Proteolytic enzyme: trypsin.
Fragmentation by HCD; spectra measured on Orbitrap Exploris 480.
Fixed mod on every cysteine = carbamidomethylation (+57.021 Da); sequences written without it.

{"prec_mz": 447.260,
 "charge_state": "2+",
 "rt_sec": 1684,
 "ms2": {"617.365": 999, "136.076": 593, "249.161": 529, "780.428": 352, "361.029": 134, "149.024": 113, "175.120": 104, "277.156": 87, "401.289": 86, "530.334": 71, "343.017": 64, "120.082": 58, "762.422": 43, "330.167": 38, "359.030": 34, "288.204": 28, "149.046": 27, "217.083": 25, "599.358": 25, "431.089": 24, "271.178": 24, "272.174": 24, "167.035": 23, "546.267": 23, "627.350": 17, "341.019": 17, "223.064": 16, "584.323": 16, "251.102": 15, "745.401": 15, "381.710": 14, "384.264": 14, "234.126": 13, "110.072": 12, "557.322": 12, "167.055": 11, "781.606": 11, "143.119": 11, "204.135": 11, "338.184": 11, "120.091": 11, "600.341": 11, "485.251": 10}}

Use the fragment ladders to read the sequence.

Given a precursor m/z of 447.260 and a charge of 2+, the neutral mass equals 892.505 Da.

Reading from the C-terminal end, the y series starts at water plus a proton (19.018):
y1 175.120: +156.102 = R
y2 288.204: +113.084 = L/I
y3 401.289: +113.085 = L/I
y4 530.334: +129.045 = E
y5 617.365: +87.031 = S
y6 780.428: +163.063 = Y
Step from the final y ion to the whole peptide (MH+): 113.08 = L/I

The matching peptide is LYSELLR; 892.502 Da is its calculated mass. The ladders do not distinguish L from I.

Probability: 0.99
Annotated peaks: 136.076 imm Y | 175.120 y1 | 217.083 int. SE | 249.161 a2 | 251.102 int. YS | 271.178 y2-17 | 277.156 b2 | 288.204 y2 | 330.167 int. SEL | 381.710 y6-18(2+) | 384.264 y3-17 | 401.289 y3 | 530.334 y4 | 599.358 y5-18 | 600.341 y5-17 | 617.365 y5 | 762.422 y6-18 | 780.428 y6